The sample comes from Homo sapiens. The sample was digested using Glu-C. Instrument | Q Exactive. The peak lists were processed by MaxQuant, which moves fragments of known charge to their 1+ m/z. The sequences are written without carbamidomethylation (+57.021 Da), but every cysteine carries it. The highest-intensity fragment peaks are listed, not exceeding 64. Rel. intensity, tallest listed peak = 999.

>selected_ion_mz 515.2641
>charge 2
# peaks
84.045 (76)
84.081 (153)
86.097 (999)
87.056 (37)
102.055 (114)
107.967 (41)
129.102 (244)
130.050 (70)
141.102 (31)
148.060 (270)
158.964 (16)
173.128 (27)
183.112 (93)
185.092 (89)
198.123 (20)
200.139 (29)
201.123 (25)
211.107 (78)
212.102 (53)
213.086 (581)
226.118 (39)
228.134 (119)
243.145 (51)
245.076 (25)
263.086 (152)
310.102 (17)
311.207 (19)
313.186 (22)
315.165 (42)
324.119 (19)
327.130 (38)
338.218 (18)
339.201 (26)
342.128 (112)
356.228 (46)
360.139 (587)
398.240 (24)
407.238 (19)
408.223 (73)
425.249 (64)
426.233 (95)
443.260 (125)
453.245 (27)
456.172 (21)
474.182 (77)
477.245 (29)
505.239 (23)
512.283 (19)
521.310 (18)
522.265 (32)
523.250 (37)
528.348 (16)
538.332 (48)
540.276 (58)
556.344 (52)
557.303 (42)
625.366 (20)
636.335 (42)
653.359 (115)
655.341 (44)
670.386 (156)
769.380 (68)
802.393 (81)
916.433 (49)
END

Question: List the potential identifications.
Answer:
#1 LNKSINPDE (0.99)

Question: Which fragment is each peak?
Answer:
E-18 immonium 84.045
K-17 immonium 84.081
L/I immonium 86.097
N immonium 87.056
E immonium 102.055
y1-18 130.050
y1 148.060
int. SI-28 173.128
int. SI-18 183.112
int. PD-28 185.092
a2 200.139
int. SI 201.123
b2-17 211.107
int. NP 212.102
int. PD 213.086
b2 228.134
int. NK 243.145
y2-18 245.076
y2 263.086
int. SIN 315.165
int. NPD 327.130
b3-18 338.218
b3-17 339.201
y3-18 342.128
b3 356.228
y3 360.139
b4-18 425.249
b4-17 426.233
b4 443.260
y4-18 456.172
y4 474.182
a5 528.348
b5-18 538.332
b5 556.344
b6-17 653.359
b6 670.386
y7 802.393
y8 916.433